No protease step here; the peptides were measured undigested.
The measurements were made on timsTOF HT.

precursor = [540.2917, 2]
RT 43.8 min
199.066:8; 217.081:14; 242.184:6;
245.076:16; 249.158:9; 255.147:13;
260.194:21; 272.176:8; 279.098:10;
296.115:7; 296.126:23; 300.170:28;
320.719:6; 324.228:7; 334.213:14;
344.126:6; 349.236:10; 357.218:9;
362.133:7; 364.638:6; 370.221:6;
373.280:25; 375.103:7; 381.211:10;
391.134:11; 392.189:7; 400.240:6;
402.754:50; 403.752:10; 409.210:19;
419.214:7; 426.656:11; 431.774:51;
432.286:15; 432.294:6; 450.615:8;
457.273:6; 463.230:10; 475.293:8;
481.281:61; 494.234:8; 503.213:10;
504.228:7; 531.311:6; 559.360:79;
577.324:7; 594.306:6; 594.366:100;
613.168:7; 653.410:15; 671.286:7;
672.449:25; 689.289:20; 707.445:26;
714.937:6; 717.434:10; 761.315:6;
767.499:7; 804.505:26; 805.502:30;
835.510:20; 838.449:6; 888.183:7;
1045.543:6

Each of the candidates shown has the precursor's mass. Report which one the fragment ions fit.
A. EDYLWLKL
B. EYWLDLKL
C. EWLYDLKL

Answer: A
The matched b and y ions number 6 for A, 2 for B and 2 for C.

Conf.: 99%
Fragment ions:
mz,ion
217.081,a(2)
242.184,y(2)-H2O
245.076,b(2)
260.194,y(2)
373.280,y(3)
463.230,int YLW
503.213,b(4)-H2O
559.360,y(4)
672.449,y(5)
689.289,b(5)-H2O
835.510,y(6)